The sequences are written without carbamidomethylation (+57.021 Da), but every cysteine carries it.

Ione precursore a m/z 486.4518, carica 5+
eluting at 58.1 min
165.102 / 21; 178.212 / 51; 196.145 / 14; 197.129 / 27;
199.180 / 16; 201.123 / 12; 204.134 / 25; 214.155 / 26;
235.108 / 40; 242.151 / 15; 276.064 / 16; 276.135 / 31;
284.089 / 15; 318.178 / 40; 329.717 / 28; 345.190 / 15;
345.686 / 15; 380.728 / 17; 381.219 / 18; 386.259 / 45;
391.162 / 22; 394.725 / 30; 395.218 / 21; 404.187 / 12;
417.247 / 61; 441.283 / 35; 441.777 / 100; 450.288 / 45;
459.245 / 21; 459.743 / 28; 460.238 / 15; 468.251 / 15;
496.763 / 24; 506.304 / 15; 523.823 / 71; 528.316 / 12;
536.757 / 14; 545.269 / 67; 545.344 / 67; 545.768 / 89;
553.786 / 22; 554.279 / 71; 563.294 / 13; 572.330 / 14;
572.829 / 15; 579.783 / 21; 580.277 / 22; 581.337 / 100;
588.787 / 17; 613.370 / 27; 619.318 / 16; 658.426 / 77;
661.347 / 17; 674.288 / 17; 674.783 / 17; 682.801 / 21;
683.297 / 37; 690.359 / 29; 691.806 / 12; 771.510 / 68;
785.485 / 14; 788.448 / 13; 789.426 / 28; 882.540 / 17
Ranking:
1. QLKEHAVEGDCDFQLLKVNGK, 99%
PTMs: only the fixed ones; Calculated monoisotopic mass: 2427.2216 Da; Explained intensity: 75%; Backbone bonds with an ion: 13 of 20; Order not shown by the fragments: Q1-L2, K3-E8, G20-K21
Annotated peaks: y2 = 204.134, a2 = 214.155, b2 = 242.151, internal DC = 276.064, internal FQ = 276.135, y3 = 318.178, y6^2 = 329.717, b6-H2O^2 = 345.190, b6-NH3^2 = 345.686, y7^2 = 386.259, internal DFQ = 391.162, b7-H2O^2 = 394.725, b7-NH3^2 = 395.218, y4 = 417.247, y8-NH3^2 = 441.777, y8^2 = 450.288, b8-H2O^2 = 459.245, b8-NH3^2 = 459.743, b8^2 = 468.251, b9^2 = 496.763, y9^2 = 523.823, y5-NH3 = 528.316, b10-H2O^2 = 545.269, y5 = 545.344, b10-NH3^2 = 545.768, b10^2 = 554.279, y10-H2O^2 = 572.330, y10-NH3^2 = 572.829, y10^2 = 581.337, b5-NH3 = 619.318, y6 = 658.426, y11^2 = 661.347, b12-H2O^2 = 682.801, b12-NH3^2 = 683.297, b6-NH3 = 690.359, b12^2 = 691.806, y7 = 771.510, b7-H2O = 788.448, b7-NH3 = 789.426, y8-NH3 = 882.540

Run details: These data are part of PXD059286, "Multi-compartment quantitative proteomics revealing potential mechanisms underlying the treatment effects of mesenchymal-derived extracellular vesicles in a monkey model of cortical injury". Sample origin: Macaca mulatta. The proteins were cleaved with trypsin. MS instrument: Orbitrap Fusion Lumos | fragmentation: HCD.